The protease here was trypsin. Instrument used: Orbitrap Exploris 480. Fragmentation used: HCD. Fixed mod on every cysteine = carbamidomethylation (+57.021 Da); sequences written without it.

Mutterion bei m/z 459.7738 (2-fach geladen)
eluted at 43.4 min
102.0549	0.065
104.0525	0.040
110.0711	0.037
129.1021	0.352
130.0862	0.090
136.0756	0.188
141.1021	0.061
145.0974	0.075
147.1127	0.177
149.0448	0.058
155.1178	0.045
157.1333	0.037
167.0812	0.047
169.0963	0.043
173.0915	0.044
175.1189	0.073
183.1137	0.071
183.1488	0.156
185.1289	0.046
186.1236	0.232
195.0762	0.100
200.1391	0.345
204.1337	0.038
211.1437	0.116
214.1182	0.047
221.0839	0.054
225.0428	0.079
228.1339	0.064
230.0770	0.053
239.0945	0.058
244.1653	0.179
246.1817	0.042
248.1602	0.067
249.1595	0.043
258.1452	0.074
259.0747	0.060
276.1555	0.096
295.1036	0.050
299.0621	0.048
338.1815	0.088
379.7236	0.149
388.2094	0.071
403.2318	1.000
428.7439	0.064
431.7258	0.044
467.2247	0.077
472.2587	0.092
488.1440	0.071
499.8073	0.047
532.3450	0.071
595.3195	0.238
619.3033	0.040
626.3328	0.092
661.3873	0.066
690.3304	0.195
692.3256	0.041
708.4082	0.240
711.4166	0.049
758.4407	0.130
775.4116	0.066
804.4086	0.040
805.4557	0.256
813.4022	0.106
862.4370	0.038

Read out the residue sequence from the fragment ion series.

Precursor record: m/z 459.7738 | charge 2+ | neutral mass 917.533 Da.

y series | from C-terminus | start H2O + H+ (19.018):
y1 175.1189: +156.1011 = R
y2 338.1815: +163.0626 = Y
y3 467.2247: +129.0432 = E
y4 595.3195: +128.0948 = K
y5 708.4082: +113.0887 = L/I
y6 805.4557: +97.0475 = P
From the final y ion to the whole peptide (MH+): 113.08 = L/I

The matching sequence is IPLKEYR, which has a calculated mass of 917.533 Da. The mass differences alone cannot distinguish L from I.

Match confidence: firm
Marked peaks:
* 175.1189 = y1
* 338.1815 = y2
* 467.2247 = y3
* 595.3195 = y4
* 708.4082 = y5
* 805.4557 = y6
* 403.2318 = y6++
* 211.1437 = b2
* 183.1488 = a2
* 102.0549 = immonium E
* 136.0756 = immonium Y